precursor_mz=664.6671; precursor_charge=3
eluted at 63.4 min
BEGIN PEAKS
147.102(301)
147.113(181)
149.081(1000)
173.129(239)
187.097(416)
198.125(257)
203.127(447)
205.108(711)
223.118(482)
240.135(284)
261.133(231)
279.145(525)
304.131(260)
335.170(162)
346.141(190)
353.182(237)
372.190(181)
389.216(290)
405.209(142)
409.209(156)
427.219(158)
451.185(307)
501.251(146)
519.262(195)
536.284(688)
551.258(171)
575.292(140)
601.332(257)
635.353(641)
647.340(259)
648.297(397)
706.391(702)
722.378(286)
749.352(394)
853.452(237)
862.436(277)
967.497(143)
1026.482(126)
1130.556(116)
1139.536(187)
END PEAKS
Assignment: FKETNEIYNFAVFNQK
Confidence: 99%
Other possibilities: n/a
Modified residues: none
Chemical formula: C93H134N22O27
Calculated mass: 1990.9789 Da
Intensity explained: 35%
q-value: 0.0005
From protein: T-complex protein 1 subunit zeta (PF3D7_0608700, C6KST5)
Protein positions: 290-305
Stretches of unproven order: F1-E3, T4-E6, N14-Q15
Peak annotations: 147.113 [y1]; 372.190 [y3-NH3]; 389.216 [y3]; 405.209 [b3]; 519.262 [y4-NH3]; 536.284 [y4]; 635.353 [y5]; 706.391 [y6]; 749.352 [b6]; 853.452 [y7]; 862.436 [b7]; 967.497 [y8]; 1130.556 [y9]; 1139.536 [b9]

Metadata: Source organism: Plasmodium falciparum 3D7. Experimental condition: strain: 3D7. The proteins underwent trypsin digestion. Run on Q Exactive HF-X, fragmented with HCD.